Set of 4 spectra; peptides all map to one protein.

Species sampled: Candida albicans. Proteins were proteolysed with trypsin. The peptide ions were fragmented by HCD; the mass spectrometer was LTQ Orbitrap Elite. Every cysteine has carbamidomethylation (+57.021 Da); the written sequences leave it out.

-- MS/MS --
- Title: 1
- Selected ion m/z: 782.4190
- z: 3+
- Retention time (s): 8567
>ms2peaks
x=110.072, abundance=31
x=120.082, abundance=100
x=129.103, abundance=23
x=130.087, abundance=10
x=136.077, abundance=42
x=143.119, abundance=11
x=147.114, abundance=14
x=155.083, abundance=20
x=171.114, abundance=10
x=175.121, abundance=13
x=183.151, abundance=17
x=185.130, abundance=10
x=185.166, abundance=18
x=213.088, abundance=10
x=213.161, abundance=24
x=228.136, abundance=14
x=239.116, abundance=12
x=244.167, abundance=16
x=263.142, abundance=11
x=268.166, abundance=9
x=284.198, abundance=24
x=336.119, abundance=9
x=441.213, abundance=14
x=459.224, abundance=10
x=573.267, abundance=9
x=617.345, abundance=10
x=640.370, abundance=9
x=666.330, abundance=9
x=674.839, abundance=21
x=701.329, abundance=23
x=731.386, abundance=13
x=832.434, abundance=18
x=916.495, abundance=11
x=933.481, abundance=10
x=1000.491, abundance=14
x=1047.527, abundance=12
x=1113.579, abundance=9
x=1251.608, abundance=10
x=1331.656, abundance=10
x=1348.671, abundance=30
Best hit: VLAVAADFPIPGFNTTNTNNLR
Conf.: very high
Assigned peaks: {"120.082": "imm. F", "143.119": "internal AV-CO", "155.083": "internal PG", "171.114": "internal AV", "175.121": "y1", "185.130": "internal LA", "185.166": "a2", "213.161": "b2", "228.136": "internal NL", "268.166": "internal IPG", "284.198": "b3", "617.345": "y5", "640.370": "b7", "666.330": "y12-NH3(2+)", "674.839": "y12(2+)", "731.386": "y6", "832.434": "y7", "933.481": "y8", "1047.527": "y9", "1251.608": "y11", "1331.656": "y12-NH3", "1348.671": "y12"}

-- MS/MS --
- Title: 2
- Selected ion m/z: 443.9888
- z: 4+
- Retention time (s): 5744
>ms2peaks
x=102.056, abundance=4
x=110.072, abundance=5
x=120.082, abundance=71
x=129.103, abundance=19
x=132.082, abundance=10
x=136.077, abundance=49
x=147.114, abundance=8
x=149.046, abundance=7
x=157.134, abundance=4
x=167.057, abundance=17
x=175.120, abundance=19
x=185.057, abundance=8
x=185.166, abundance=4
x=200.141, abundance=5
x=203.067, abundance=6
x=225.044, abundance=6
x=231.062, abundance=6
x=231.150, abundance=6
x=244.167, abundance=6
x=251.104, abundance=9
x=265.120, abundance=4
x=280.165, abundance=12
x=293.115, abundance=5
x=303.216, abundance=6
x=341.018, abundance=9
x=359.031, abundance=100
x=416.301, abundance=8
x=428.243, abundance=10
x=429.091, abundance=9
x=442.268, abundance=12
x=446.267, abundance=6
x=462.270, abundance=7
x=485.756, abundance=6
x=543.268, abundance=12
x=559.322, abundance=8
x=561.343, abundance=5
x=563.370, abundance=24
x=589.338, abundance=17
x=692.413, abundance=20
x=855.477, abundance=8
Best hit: KLEAFVDDYEFLKR
Conf.: very high
Assigned peaks: {"102.056": "imm. E", "120.082": "imm. F", "136.077": "imm. Y", "175.120": "y1", "200.141": "y3-NH3(2+)", "203.067": "internal DD-CO", "231.062": "internal DD", "265.120": "internal YE-CO", "293.115": "internal YE", "303.216": "y2", "416.301": "y3", "428.243": "y6(2+)", "442.268": "b4", "485.756": "y7(2+)", "543.268": "y8(2+)", "561.343": "a5", "563.370": "y4", "589.338": "b5", "692.413": "y5", "855.477": "y6"}

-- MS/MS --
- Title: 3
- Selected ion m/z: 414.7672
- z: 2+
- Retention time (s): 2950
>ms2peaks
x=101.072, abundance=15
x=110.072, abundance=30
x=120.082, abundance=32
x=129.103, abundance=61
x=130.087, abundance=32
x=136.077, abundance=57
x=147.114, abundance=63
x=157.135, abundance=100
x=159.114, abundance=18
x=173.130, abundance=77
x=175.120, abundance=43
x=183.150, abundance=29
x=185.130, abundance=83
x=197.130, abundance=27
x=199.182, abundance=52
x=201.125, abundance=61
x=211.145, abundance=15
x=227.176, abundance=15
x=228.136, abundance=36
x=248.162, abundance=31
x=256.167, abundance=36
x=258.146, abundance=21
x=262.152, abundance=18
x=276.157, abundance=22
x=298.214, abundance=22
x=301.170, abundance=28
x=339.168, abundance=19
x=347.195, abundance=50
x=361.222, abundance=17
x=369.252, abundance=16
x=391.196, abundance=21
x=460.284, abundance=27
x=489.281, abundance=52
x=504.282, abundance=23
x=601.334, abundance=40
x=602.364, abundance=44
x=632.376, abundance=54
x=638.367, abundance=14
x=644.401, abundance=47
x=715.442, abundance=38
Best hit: LAALIAEK
Conf.: very high
Assigned peaks: {"129.103": "y1-H2O", "130.087": "y1-NH3", "147.114": "y1", "157.135": "a2", "185.130": "b2", "256.167": "b3", "258.146": "y2-H2O", "276.157": "y2", "298.214": "internal ALI", "347.195": "y3", "369.252": "b4", "460.284": "y4", "644.401": "y6", "715.442": "y7"}

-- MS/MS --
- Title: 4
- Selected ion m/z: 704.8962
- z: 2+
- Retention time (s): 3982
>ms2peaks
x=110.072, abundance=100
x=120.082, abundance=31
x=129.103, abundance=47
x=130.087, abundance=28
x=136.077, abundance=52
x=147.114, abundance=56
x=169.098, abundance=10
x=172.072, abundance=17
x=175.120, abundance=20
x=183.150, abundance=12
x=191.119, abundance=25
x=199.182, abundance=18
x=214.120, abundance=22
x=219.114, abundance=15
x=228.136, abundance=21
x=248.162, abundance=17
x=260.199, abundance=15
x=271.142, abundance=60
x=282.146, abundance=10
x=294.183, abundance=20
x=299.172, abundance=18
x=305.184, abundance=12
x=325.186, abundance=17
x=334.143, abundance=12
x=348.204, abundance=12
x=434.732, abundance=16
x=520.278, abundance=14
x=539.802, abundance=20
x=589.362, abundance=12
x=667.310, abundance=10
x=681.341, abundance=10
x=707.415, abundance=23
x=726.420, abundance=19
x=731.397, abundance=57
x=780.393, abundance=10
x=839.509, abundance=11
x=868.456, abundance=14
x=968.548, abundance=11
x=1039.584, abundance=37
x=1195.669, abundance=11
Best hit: VNGVAELHSELIK
Conf.: very high
Assigned peaks: {"110.072": "imm. H", "129.103": "y1-H2O", "130.087": "y1-NH3", "147.114": "y1", "172.072": "internal NG", "214.120": "b2", "228.136": "internal GVA", "260.199": "y2", "271.142": "b3", "589.362": "y5", "726.420": "y6", "839.509": "y7", "968.548": "y8", "1039.584": "y9", "1195.669": "y11"}

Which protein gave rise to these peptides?
Alpha-1,4 glucan phosphorylase (GPH1, A0A1D8PQQ3).

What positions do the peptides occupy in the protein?
VLAVAADFPIPGFNTTNTNNLR (276-297), VNGVAELHSELIK (499-511), LAALIAEK (547-554), KLEAFVDDYEFLKR (571-584).

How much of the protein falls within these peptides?
Sequence coverage: 57/900 residues, 6%.